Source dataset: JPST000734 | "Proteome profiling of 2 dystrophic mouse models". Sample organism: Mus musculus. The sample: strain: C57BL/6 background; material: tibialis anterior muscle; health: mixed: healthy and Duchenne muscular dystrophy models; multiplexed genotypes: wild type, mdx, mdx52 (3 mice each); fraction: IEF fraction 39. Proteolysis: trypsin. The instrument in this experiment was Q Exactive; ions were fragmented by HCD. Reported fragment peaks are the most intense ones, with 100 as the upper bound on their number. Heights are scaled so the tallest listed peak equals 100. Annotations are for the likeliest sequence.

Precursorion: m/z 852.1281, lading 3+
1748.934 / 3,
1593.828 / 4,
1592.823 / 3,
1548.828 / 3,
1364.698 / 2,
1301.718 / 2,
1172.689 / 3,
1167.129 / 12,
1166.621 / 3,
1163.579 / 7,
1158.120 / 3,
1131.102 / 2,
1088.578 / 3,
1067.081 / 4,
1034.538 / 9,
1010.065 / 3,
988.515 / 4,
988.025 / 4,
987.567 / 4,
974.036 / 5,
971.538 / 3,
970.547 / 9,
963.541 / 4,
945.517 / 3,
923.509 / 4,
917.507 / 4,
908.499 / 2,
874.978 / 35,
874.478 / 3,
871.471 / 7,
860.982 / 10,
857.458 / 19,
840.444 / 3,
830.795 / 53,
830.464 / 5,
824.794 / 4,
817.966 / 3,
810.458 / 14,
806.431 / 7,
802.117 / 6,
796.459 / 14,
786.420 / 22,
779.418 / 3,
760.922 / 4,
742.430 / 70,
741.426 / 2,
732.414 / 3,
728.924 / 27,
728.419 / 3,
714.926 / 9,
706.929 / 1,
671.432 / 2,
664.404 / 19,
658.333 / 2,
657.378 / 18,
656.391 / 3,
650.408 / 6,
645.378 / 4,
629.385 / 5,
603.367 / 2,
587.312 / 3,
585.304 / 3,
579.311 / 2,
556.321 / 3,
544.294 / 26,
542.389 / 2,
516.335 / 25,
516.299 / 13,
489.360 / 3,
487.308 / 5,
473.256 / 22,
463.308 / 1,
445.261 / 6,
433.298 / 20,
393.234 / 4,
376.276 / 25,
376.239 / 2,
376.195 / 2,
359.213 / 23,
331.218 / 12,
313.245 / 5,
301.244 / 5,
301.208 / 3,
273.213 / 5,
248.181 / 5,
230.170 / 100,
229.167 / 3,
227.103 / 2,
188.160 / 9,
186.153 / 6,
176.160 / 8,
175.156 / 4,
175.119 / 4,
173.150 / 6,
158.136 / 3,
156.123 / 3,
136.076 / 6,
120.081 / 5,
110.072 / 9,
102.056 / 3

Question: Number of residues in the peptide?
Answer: Number of residues: 16.

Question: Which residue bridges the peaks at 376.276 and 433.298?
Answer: The difference is 57.022, which corresponds to glycine (G), residue mass 57.021.

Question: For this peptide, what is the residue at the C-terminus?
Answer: Lysine (K).

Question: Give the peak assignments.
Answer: whole tag 230.170 | y_5-CH4SO 742.430 | p-CH4SO+++ 830.795 | b_11++ 874.978 | b_9++ 728.924 | b_3 544.294 | y_3-CH4SO 516.335 | y_1 376.276 | b_1 359.213 | b_5 786.420 | b_2 473.256 | y_2 433.298 | b_6 857.458 | b_8++ 664.404 | b_4 657.378 | b_10++ 810.458 | a_3 516.299 | a_1 331.218 | b_7 970.547 | y_7-CH4SO 1034.538 | y_6-CH4SO 871.471 | y_8-CH4SO 1163.579 | y_5 806.431 | immonium Y 136.076 | a_2 445.261 | a_4 629.385 | y_4-CH4SO 645.378 | b_13++ 988.025 | b_12++ 923.509 | int(K[TMT6plex]EYE) 779.418 | immonium E 102.056 | int(EALK[TMT6plex]) 671.432 | int(ALK[TMT6plex]) 542.389

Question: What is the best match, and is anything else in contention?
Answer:
* [TMT6plex]-ENAIEALK[TMT6plex]EYEPEM[Oxidation]GK[TMT6plex]: confident, 99%

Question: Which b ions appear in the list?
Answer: b1, b2, b3, b4, b5, b6, b7, b8, b9, b10, b11, b12 and b13.

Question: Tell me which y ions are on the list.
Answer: y1, y2 and y5.